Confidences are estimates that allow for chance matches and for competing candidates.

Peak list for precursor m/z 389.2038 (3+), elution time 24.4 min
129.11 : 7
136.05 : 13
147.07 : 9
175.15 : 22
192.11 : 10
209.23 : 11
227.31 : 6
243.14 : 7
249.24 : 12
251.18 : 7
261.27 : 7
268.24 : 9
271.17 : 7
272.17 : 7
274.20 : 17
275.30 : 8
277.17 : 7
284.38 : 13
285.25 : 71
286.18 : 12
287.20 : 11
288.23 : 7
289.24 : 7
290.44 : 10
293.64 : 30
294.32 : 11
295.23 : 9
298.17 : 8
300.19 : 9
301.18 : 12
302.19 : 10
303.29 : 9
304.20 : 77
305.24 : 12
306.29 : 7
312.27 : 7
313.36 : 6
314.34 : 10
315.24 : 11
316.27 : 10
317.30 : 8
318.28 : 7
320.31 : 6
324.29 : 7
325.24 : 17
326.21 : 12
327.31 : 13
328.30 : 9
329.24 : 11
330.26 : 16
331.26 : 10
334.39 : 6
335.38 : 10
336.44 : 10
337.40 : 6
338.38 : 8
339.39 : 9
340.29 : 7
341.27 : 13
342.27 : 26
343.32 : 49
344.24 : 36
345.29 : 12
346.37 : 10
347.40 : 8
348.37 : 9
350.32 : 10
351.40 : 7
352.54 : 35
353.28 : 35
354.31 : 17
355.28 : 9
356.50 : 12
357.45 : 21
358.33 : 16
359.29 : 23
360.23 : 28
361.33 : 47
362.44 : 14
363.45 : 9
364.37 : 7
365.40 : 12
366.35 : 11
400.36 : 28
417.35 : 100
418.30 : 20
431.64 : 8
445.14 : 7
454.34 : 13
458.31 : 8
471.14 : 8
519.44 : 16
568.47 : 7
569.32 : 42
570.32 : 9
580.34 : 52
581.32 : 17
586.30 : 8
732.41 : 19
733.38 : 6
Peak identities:
  175.15 y1
  304.20 y2
  417.35 y3
  580.34 y4
  348.37 y5 2+
  519.44 y8 2+
  285.25 b2
  586.30 b5
  293.64 b5 2+
  268.24 b2-NH3
  136.05 immonium Y
  418.30 y3 isotope
  581.32 y4 isotope
Candidate: KRDADYLER (almost certain, 99%)
Mods: none; Precursor error: +0.7 ppm; Share of listed intensity explained: 29%; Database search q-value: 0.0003; Source protein: Probable eukaryotic initiation factor 4A (TCDM_00483, V5BS80); Position in protein: 395-403; Taxon: Trypanosoma cruzi; Observed mass: 1164.590 Da

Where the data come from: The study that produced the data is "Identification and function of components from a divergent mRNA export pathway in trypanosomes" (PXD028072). Source species: Trypanosoma cruzi Dm28c. Experimental condition: strain: Dm28c; treatment: pull-down bait TcSub2. Enzyme used for proteolysis: trypsin. The instrument in this experiment was LTQ Orbitrap XL ETD. Fragment tolerance: 0.5 m/z.